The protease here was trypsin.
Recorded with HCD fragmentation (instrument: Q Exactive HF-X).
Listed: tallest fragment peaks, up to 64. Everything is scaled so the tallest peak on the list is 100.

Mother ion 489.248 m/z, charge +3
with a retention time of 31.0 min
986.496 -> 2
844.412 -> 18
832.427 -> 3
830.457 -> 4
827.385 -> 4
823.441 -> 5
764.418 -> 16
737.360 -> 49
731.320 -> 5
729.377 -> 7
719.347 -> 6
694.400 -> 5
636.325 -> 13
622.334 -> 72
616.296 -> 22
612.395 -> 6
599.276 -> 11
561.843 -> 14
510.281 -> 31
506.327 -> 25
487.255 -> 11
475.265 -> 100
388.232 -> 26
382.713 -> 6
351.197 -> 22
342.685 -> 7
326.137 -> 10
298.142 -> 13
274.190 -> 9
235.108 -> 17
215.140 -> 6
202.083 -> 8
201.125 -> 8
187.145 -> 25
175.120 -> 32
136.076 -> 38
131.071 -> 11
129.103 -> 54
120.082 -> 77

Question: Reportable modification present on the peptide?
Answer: The answer is no.

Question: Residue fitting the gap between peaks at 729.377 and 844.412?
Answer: The observed gap, 115.035, agrees with the residue mass of aspartate (D), 115.027.

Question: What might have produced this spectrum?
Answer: KKEDDLDFSNVR, probability 99%

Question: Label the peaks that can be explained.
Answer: 175.120 is y1 +R, 274.190 is y2 +V, 388.232 is y3 +N, 475.265 is y4 +S, 622.334 is y5 +F, 737.360 is y6 +D, 129.103 is b2++ +KK, 616.296 is b5 +EDD, 729.377 is b6 +L, 844.412 is b7 +D, 719.347 is y6-H2O, 599.276 is b5-NH3, 827.385 is b7-NH3, 202.083 is SN internal, 235.108 is FS internal, 120.082 is imm(F)